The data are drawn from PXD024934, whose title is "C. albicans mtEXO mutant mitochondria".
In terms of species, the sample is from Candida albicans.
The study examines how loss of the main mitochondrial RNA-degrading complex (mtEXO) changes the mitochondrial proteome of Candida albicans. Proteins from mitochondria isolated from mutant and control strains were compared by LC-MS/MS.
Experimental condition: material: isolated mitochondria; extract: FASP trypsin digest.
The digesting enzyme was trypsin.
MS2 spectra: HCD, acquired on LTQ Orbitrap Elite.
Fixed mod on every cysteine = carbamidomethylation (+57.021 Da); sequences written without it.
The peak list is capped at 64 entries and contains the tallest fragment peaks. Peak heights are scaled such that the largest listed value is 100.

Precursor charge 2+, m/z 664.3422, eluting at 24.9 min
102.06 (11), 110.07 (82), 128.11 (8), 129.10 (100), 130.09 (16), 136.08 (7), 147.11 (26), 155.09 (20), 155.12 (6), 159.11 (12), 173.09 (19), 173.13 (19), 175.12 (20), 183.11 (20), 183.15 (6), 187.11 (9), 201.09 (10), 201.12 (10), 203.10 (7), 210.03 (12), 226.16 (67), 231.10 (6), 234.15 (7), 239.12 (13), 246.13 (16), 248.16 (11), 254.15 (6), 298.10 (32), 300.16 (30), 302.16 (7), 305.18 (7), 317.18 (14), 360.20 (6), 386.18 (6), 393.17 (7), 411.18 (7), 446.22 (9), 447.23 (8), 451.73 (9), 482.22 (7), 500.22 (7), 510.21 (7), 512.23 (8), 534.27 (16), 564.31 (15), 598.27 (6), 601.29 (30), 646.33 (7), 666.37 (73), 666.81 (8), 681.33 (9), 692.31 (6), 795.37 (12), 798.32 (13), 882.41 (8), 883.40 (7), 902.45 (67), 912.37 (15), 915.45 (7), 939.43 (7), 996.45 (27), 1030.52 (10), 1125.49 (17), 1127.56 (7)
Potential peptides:
1. AEPKPIEEEASK, probability 99%
PTMs: none
Formula: C57H94N14O22
Theoretical neutral mass: 1326.6667 Da
Precursor mass error: +2.4 ppm
Explained intensity: 27%
Backbone bonds with an ion: 6 of 11
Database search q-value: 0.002
Protein match: ATP synthase subunit gamma (ATP3, A0A1D8PRY3)
Organism: Candida albicans
Observed mass: 1326.670 Da
Peptide ends: one end was not made by the enzyme
Order not fixed by the main ion series: A1-E2, P3-K4, P5-I6
Interpreted peaks:
147.11: y(1)
234.15: y(2)
305.18: y(3)
692.31: y(6)
902.45: y(8)
451.73: y(8)++
564.31: y(10)++
201.09: b(2)
129.10: y(1)-H2O
130.09: y(1)-NH3
173.09: a(2)
102.06: imm E